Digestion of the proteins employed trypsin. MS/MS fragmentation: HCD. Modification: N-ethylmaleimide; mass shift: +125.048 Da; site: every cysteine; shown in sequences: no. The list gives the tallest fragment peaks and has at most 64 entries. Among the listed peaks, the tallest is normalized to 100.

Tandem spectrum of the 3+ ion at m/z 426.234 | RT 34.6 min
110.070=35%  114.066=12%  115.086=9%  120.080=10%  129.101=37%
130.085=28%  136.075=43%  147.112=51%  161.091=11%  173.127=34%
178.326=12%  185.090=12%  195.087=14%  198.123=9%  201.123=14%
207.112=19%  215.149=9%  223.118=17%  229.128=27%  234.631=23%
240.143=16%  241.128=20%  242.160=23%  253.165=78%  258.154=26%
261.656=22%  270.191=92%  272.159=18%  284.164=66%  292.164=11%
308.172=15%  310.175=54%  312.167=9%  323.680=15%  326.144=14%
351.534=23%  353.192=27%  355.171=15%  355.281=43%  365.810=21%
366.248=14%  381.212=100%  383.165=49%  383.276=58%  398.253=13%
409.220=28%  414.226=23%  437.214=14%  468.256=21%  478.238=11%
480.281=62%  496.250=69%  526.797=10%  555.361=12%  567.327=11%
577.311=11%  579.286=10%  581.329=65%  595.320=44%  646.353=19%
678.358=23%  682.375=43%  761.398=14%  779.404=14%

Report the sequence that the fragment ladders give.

Precursor (3+) at m/z 426.234: neutral mass 1275.680 Da.

Reading the y ions from the C-terminus, with water plus a proton (19.018) as the start:
y1 147.112: +128.094 = K
y2 310.175: +163.063 = Y
y3 381.212: +71.037 = A
y4 480.281: +99.069 = V
y5 581.329: +101.048 = T
y6 682.375: +101.046 = T
Last y -> MH+ (whole peptide): 594.31 = a stretch that the mass alone does not identify

b-ion ladder, read starting at the N-terminus, from a single proton (1.007):
b? 326.144: +325.137 = a stretch that the mass alone does not identify
b? 383.165: +57.021 = G
b? 496.250: +113.085 = L/I
b? 595.320: +99.070 = V

What the steps support is [gap 325.137]GLVTTVAYK; they leave the rest open. Leu and Ile weigh the same, so both are written L.

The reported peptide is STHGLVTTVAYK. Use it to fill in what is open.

325.137: STH, 325.139 by calculation
The peptide's calculated mass is 1275.682 Da.

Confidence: firm, 99%
Assigned peaks: immonium H = 110.070; y1-H2O = 129.101; y1-NH3 = 130.085; immonium Y = 136.075; y1 = 147.112; a2 = 161.091; internal VT-CO = 173.127; internal HG = 195.087; internal VT = 201.123; internal TVA = 272.159; y2-H2O = 292.164; internal HGL = 308.172; y2 = 310.175; b3 = 326.144; a4 = 355.171; y3 = 381.212; b4 = 383.165; internal THGL = 409.220; a5 = 468.256; b5-H2O = 478.238; y4 = 480.281; b5 = 496.250; a6 = 567.327; b6-H2O = 577.311; y5 = 581.329; b6 = 595.320; b7-H2O = 678.358; y6 = 682.375; b8-H2O = 779.404